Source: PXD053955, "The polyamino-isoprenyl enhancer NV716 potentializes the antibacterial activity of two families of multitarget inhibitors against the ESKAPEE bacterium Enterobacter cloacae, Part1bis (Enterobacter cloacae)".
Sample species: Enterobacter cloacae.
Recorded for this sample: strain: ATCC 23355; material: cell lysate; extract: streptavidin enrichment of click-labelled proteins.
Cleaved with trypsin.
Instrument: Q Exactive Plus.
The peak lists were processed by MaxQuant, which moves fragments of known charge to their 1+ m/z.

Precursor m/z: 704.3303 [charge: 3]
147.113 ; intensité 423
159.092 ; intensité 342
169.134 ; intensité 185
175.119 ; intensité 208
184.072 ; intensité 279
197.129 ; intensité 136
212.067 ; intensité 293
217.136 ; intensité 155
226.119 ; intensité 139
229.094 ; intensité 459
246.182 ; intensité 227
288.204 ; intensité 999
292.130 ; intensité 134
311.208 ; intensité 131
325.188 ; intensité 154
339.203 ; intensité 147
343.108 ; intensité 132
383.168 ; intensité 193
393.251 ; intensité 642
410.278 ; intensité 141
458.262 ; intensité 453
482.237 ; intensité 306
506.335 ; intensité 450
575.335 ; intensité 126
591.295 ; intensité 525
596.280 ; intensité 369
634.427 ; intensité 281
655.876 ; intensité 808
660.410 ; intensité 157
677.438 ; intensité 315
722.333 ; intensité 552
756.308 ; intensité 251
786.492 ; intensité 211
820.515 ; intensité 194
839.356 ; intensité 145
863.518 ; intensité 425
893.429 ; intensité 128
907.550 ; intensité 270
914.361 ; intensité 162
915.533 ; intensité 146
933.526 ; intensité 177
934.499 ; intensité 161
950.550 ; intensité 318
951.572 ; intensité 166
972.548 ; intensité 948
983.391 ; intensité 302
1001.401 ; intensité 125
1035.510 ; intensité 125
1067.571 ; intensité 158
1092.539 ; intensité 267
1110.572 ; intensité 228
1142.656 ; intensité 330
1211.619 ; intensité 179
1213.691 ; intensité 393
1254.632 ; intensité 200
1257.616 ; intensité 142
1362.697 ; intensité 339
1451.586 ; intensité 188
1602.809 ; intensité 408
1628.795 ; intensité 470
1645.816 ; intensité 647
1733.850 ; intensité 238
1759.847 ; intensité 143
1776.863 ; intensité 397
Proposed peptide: STHGVNC[Carbamidomethyl]TGSC[Carbamidomethyl]SWK[Carbamyl]IFVK
How sure: 90%
Molecular formula: C90H139N27O28S2
Calculated mass: 2109.9724 Da
Mass error: -1.6 ppm
Bonds covered: 14 of 17
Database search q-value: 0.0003
Peak identities:
147.113 → y1 +K
246.182 → y2 +V
393.251 → y3 +F
197.129 → y3^2
506.335 → y4 +I
677.438 → y5 +K[Carbamyl]
863.518 → y6 +W
950.550 → y7 +S
1110.572 → y8 +C[Carbamidomethyl]
1254.632 → y10 +GS
893.429 → y15^2
383.168 → b4
482.237 → b5 +V
596.280 → b6 +N
756.308 → b7 +C[Carbamidomethyl]
1001.401 → b10 +TGS
660.410 → y5-NH3
933.526 → y7-NH3
839.356 → b8-H2O
983.391 → b10-H2O
159.092 → immonium W